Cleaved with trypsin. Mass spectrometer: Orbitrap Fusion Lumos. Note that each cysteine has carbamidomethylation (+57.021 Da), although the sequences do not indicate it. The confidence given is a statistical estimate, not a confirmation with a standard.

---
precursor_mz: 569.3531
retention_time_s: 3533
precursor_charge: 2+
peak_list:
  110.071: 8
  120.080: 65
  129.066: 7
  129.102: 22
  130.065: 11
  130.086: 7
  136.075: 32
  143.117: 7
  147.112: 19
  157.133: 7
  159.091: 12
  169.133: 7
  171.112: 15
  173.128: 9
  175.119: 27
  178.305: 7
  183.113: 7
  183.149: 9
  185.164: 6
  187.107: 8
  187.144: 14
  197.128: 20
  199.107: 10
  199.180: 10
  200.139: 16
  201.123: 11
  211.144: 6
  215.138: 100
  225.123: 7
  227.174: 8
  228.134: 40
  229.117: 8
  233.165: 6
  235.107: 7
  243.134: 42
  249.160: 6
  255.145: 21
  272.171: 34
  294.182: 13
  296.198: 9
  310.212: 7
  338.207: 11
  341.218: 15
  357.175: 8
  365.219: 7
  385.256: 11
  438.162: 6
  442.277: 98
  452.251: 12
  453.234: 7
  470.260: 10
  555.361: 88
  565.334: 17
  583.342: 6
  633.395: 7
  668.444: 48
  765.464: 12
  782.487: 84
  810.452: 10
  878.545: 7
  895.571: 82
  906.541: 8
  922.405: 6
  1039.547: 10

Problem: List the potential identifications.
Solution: EILNLLGLPR (99%)

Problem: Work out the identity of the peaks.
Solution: 215.138 [a2]; 442.277 [y4]; 555.361 [y5]; 782.487 [y7]; 895.571 [y8]; 668.444 [y6]; 243.134 [b2]; 228.134 [internal LN]; 272.171 [y2]; 175.119 [y1]; 255.145 [y2-NH3]; 565.334 [b5-H2O]; 200.139 [internal LN-CO]; 341.218 [internal ILN]; 171.112 [internal LG]; 452.251 [b4-H2O]; 765.464 [y7-NH3]; 385.256 [y3]; 338.207 [b3-H2O]; 199.180 [internal IL-CO]; 470.260 [b4]; 183.149 [internal LP-CO]; 227.174 [internal IL]; 143.117 [internal LG-CO]; 453.234 [b4-NH3]; 225.123 [b2-H2O]; 878.545 [y8-NH3]; 211.144 [internal LP]; 583.342 [b5]

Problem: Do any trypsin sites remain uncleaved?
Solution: No missed sites.

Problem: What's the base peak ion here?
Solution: The signal at m/z 215.138 is annotated a2: the first 2 residues (EI), charge 1+, minus CO.